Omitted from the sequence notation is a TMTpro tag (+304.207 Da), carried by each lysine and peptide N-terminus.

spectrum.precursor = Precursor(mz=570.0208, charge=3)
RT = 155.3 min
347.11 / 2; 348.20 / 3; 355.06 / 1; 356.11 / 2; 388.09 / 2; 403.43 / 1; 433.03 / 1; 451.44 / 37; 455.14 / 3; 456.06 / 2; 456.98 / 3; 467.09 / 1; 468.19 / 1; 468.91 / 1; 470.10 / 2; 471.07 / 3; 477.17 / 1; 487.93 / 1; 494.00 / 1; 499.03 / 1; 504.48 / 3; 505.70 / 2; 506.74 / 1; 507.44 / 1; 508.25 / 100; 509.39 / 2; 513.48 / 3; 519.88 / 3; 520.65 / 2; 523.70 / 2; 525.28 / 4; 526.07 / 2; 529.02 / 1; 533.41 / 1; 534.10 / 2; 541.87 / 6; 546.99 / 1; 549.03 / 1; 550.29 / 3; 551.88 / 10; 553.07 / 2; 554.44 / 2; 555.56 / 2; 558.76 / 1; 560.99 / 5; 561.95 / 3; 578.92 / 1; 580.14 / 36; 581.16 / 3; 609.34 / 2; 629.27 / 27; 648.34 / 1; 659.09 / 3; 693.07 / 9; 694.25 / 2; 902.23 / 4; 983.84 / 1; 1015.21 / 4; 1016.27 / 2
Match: AVAINELIEK
Certainty: 99%
Other candidates: none found
Modified residues: only the fixed ones; Monoisotopic mass: 1707.0428 Da; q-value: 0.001; Precursor neutral mass: 1707.041 Da; Order not shown by the fragments: A1-I4, N5-E6
Matched peaks:
- y3^2, 347.11
- b6^2, 451.44
- b2-H2O, 456.98
- b7^2, 508.25
- y6^2, 525.28
- y2, 580.14
- y2 M+1, 581.16
- b9^2, 629.27
- b4, 659.09
- y3, 693.07
- y3 M+1, 694.25
- b6, 902.23
- b7, 1015.21
- b7 M+1, 1016.27

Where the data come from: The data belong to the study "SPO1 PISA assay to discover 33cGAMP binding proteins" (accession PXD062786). Source organism: Bacillus phage SPO1. Infected lysate plus ligand (200 µM) heated 48–58 °C; soluble fraction reduced, alkylated, precipitated, trypsin/LysC digested, TMTpro 16-plex labelled, pooled, high-pH fractionated (6); Orbitrap Eclipse with FAIMS, 180-min nanoLC, SPS-MS3 quantification. The sample: material: phage-infected cell lysate; extract: soluble protein after heat treatment (PISA); multiplexed conditions: buffer control, 3′3′-cGAMP 200 µM, 3′3′-cGG 200 µM; heat gradient 48–58 °C. Digested with trypsin. Spectra were recorded on Orbitrap Eclipse using CID fragmentation. Fragments were measured at unit resolution, so match them within 0.5 m/z.